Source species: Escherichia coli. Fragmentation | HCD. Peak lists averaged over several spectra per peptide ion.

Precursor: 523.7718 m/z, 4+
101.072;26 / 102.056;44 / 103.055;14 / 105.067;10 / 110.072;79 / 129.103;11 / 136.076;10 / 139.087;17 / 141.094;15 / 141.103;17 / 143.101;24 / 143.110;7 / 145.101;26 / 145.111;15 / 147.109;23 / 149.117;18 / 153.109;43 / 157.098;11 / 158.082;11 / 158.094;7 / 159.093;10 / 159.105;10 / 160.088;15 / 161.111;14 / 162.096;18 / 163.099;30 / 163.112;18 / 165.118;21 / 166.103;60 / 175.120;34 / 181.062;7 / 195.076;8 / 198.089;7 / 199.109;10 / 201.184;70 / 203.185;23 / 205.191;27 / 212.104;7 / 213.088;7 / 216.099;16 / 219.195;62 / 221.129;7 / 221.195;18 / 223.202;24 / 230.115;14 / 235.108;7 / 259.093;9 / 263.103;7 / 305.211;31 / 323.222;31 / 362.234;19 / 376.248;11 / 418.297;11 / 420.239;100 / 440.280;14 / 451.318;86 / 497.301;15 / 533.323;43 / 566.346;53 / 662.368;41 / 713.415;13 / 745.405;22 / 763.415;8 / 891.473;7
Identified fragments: 101.072 imm(Q), 102.056 imm(E), 305.211 intact tag, 420.239 b1, 451.318 y1, 533.323 b2, 566.346 y2, 662.368 b3, 713.415 y3, 745.405 b4-18, 763.415 b4, 891.473 b5
Sequence: (itraq8)-DLETQSQDGTFDK(itraq8), 99%
Bonds covered: 8 of 12
From protein: Small ribosomal subunit protein uS2 (rpsB, P0A7V0)
Residues: 116-128